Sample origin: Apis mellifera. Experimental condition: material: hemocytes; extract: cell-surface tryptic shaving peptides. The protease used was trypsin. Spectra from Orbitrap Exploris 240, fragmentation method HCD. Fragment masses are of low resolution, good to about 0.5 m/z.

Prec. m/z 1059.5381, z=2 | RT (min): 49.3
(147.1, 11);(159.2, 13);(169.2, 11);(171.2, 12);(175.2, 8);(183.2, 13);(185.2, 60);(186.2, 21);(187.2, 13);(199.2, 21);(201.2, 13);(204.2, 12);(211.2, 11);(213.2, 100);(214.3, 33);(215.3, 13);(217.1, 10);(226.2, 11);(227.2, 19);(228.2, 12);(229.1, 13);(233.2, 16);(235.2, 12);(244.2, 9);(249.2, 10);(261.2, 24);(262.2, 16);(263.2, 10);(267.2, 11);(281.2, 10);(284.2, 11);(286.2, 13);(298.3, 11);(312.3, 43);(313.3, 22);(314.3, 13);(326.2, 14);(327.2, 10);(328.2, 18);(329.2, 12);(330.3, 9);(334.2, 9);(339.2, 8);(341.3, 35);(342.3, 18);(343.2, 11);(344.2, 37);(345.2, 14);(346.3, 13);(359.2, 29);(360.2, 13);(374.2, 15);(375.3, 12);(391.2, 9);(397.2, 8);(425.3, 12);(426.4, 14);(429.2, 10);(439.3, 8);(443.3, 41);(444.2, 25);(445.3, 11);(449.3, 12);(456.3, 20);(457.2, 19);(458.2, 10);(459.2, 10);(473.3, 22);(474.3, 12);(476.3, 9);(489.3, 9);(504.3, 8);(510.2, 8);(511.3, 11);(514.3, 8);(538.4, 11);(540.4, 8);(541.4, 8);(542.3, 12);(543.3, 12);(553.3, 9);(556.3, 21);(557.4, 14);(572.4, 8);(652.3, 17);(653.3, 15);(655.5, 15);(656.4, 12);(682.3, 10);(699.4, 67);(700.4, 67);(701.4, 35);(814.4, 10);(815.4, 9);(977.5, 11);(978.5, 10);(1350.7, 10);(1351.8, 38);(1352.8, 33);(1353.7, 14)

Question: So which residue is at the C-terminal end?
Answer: K = lysine.

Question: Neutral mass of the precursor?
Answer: 2117.062 Da, from (m/z − 1.00728) × 2.

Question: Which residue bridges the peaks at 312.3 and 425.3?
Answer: With a residue mass of 113.1, leucine or isoleucine (L/I) matches the gap of 113.0.

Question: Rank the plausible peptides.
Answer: IVVLDDIPYIYDPENPDK - 0.99

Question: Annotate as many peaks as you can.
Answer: y(1)+ 147.1, a(2)+ 185.2, b(2)+ 213.2, y(2)-H2O+ 244.2, y(2)+ 262.2, a(3)+ 284.2, b(3)+ 312.3, y(3)-H2O+ 341.3, y(3)+ 359.2, b(4)+ 425.3, y(4)-NH3+ 456.3, y(4)+ 473.3, b(5)+ 540.4, b(6)+ 655.5, y(6)-NH3+ 682.3, y(6)+ 699.4, y(7)+ 814.4, y(8)+ 977.5, y(11)+ 1350.7

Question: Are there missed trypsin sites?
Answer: Zero.

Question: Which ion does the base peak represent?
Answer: The peak at m/z 213.2 comes from b(2)+, that is, the first 2 residues (IV), charge 1+.

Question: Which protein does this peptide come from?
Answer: carnitine O-palmitoyltransferase (LOC550695, A0A7M7KYL4), residues 416 to 433.